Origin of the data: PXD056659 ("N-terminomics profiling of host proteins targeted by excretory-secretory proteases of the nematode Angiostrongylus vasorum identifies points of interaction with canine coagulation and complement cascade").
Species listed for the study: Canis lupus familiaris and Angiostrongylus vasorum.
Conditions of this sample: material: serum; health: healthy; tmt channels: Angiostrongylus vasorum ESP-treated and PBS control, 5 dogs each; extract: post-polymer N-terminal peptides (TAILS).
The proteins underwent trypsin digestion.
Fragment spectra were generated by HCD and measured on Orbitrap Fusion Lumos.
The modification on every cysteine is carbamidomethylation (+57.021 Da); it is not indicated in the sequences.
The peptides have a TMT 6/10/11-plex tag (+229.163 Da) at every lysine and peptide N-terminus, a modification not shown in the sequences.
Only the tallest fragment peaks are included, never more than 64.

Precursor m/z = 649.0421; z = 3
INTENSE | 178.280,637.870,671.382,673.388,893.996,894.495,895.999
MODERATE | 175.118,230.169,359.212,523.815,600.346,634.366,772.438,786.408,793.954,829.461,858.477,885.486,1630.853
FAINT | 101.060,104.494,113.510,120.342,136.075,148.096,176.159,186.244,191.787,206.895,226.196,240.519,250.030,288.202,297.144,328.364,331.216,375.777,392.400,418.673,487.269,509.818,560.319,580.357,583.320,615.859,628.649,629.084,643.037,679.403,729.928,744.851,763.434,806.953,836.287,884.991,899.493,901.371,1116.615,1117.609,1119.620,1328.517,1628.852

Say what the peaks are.
175.118 -> y1 | 230.169 -> whole tag | 288.202 -> y2 | 331.216 -> a1 | 359.212 -> b1 | 487.269 -> b2 | 523.815 -> b5^2 | 560.319 -> a3 | 580.357 -> b6^2 | 583.320 -> y5-NH3 | 600.346 -> y5 | 637.870 -> b7^2 | 643.037 -> precursor-H2O^3 | 671.382 -> y6 | 673.388 -> b8^2 | 679.403 -> y10^2 | 729.928 -> y11^2 | 763.434 -> b10-H2O^2 | 772.438 -> b10^2 | 786.408 -> y7 | 793.954 -> y12^2 | 829.461 -> b11^2 | 899.493 -> y8

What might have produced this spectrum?
EQTTKLDAPTNLR
Assignment confidence: 0.99

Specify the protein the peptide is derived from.
Fibronectin (FN1, Q28275, Canis lupus), residues 956 to 968; it is shared, with other genes numbering 1.